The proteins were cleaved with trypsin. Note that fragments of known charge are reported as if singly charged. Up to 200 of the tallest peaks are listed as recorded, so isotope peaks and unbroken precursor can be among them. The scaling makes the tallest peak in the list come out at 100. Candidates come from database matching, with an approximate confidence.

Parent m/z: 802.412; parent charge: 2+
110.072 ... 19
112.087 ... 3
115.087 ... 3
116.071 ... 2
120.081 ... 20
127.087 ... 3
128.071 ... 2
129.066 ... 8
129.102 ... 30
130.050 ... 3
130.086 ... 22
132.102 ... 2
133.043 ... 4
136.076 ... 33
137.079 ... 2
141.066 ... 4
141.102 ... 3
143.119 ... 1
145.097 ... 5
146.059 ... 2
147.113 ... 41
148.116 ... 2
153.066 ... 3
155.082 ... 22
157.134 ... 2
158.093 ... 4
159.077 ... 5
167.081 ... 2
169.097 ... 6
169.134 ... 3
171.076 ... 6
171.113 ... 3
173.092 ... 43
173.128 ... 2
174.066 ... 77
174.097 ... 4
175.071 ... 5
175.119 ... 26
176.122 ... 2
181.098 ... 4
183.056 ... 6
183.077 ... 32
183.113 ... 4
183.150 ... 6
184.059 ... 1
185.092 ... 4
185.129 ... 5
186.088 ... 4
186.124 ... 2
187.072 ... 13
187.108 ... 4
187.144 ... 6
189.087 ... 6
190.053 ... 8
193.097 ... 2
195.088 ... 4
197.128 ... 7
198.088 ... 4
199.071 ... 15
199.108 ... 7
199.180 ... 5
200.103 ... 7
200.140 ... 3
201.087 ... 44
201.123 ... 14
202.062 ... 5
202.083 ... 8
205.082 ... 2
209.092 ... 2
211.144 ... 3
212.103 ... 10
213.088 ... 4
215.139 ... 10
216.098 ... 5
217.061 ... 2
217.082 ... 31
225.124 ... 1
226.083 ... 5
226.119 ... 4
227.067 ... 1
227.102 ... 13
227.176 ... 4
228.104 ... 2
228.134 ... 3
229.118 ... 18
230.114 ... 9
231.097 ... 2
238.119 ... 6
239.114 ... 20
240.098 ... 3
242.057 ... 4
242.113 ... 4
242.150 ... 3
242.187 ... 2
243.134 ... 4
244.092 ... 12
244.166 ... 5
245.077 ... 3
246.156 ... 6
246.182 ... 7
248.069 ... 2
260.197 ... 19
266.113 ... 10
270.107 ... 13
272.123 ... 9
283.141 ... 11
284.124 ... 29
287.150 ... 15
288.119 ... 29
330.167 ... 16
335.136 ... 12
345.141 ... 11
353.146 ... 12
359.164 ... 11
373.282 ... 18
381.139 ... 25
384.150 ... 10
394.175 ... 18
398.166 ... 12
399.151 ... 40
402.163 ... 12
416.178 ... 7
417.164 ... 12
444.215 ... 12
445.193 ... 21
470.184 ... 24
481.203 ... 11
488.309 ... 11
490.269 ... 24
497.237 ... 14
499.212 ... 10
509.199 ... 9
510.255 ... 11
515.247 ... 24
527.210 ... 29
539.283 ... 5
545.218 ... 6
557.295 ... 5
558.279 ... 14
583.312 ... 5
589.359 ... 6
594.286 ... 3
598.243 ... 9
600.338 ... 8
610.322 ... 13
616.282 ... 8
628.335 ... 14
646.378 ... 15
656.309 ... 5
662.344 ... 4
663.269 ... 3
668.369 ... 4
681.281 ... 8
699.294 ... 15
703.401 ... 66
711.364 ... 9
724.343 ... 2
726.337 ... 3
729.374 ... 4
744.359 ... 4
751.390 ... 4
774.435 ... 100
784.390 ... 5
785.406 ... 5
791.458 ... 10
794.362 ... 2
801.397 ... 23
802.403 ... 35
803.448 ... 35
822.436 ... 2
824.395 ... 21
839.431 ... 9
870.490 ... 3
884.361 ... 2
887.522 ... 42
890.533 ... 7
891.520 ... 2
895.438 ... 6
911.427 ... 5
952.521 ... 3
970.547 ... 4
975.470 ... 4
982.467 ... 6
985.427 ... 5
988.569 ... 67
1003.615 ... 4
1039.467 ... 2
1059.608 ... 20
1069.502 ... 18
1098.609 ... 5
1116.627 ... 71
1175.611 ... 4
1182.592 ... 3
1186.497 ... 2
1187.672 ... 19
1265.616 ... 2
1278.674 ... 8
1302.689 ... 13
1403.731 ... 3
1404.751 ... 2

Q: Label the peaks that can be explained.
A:
| m/z | ion |
|---|---|
| 147.11 | y1 +K |
| 260.20 | y2 +I |
| 373.28 | y3 +L |
| 488.31 | y4 +D |
| 589.36 | y5 +T |
| 646.38 | y6 +G |
| 703.40 | y7 +G |
| 774.44 | y8 +A |
| 887.52 | y9 +I |
| 988.57 | y10 +T |
| 1059.61 | y11 +A |
| 1116.63 | y12 +G |
| 1187.67 | y13 +A |
| 1302.69 | y14 +D |
| 1403.73 | y15 +T |
| 201.09 | b2 +EA |
| 417.16 | b4 +TD |
| 545.22 | b6 +AG |
| 129.10 | y1-H2O |
| 130.09 | y1-NH3 |
| 242.19 | y2-H2O |
| 870.49 | y9-NH3 |
| 1098.61 | y12-H2O |
| 729.37 | y16-NH3^2 |
| 183.08 | b2-H2O |
| 284.12 | b3-H2O |
| 399.15 | b4-H2O |
| 470.18 | b5-H2O |
| 527.21 | b6-H2O |
| 598.24 | b7-H2O |
| 699.29 | b8-H2O |
| 173.09 | a2 |
| 129.07 | internal-AG |
| 141.07 | internal-GT-H2O |
| 157.13 | internal-IA-CO |
| 159.08 | internal-GT |
| 185.13 | internal-IA |
| 186.09 | internal-AGG |
| 187.07 | internal-DA |
| 187.14 | internal-TI-CO |
| 189.09 | internal-TD-CO |
| 197.13 | internal-TI-H2O |
| 198.09 | internal-GGT-H2O |
| 199.07 | internal-TD-H2O |
| 199.18 | internal-LI-CO |
| 200.10 | internal-AGA |
| 201.12 | internal-DL-CO |
| 212.10 | internal-GAT-H2O |
| 215.14 | internal-TI |
| 216.10 | internal-GGT |
| 217.08 | internal-TD |
| 227.18 | internal-LI |
| 229.12 | internal-DL |
| 230.11 | internal-GAT |
| 242.15 | internal-IAG |
| 244.09 | internal-DAG |
| 270.11 | internal-ATD-H2O |
| 288.12 | internal-ATD |
| 330.17 | internal-TDL |
| 345.14 | internal-TDAG |
| 148.12 | y1 M+1 |
| 174.10 | a2 M+1 |

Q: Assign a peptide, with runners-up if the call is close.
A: EATDAGATIAGGTDLIK [99%]

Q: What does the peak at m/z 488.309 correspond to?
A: Assignment for m/z 488.309: y4, i.e. the last 4 residues (DLIK), charge 1+.